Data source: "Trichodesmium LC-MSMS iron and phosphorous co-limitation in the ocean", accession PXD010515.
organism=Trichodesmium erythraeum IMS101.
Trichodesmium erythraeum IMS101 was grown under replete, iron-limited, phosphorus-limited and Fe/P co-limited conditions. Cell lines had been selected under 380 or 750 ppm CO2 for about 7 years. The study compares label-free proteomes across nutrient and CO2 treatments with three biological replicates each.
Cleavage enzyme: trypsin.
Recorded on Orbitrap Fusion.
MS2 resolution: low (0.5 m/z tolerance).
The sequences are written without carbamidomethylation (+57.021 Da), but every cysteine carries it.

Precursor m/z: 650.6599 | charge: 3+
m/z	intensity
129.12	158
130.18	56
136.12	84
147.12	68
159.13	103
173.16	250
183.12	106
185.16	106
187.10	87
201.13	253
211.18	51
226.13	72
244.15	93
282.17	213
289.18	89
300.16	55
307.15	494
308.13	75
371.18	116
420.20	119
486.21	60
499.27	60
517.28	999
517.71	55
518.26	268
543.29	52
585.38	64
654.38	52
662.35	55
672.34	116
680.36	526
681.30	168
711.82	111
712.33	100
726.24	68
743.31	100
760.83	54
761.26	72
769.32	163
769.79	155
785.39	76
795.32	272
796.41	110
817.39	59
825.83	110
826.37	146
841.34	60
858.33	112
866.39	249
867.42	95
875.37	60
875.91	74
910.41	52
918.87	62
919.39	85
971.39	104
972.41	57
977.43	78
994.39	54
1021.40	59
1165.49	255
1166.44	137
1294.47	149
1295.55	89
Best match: ISVIDKEGNQADYPLCK - firm
PTMs: only the fixed ones
Calculated mass: 1948.9564 Da
Share of listed intensity explained: 68%
Cleavages seen: 15 of 16
Observed mass: 1948.958 Da
Identified fragments:
147.12  y1 +K
307.15  y2 +C
420.20  y3 +L
517.28  y4 +P
680.36  y5 +Y
795.32  y6 +D
866.39  y7 +A
994.39  y8 +Q
1165.49  y10 +GN
1294.47  y11 +E
711.82  y12^2+ +K
769.32  y13^2+ +D
826.37  y14^2+ +I
875.91  y15^2+ +V
919.39  y16^2+ +S
201.13  b2 +IS
300.16  b3 +V
785.39  b7
129.12  y1-18
289.18  y2-18
499.27  y4-18
662.35  y5-18
977.43  y8-17
183.12  b2-18
282.17  b3-18
173.16  a2
136.12  Y immonium
681.30  y5 13C
796.41  y6 13C
867.42  y7 13C
1166.44  y10 13C
1295.55  y11 13C